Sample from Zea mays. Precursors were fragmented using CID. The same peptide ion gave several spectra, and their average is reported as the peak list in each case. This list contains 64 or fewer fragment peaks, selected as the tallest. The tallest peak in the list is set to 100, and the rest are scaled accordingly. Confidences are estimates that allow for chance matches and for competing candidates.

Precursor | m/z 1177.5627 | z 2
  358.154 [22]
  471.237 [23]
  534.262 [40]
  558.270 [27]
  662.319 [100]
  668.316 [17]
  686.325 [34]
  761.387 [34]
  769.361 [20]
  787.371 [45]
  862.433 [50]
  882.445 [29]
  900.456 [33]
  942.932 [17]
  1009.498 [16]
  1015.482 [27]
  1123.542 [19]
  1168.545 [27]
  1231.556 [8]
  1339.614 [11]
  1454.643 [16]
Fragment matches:
ion	m/z
b3	358.154
b4	471.237
y4	534.262
b5	558.270
y5	662.319
b6-H2O	668.316
b6	686.325
y6	761.387
b7-H2O	769.361
b7	787.371
y7	862.433
b8-H2O	882.445
b8	900.456
y8	1009.498
b9	1015.482
y9	1123.542
precursor-H2O++	1168.545
b11	1231.556
y11	1339.614
y12	1454.643
Peptide call: VEEISQTIDSENFTVQNC[Carbamidomethyl]IK (near certain)
Calculated mass: 2353.1108 Da | Explained intensity: 97% | Bonds covered: 13 of 19 | Residues whose order the peaks leave open: V1-E3, S10-E11, N17-K20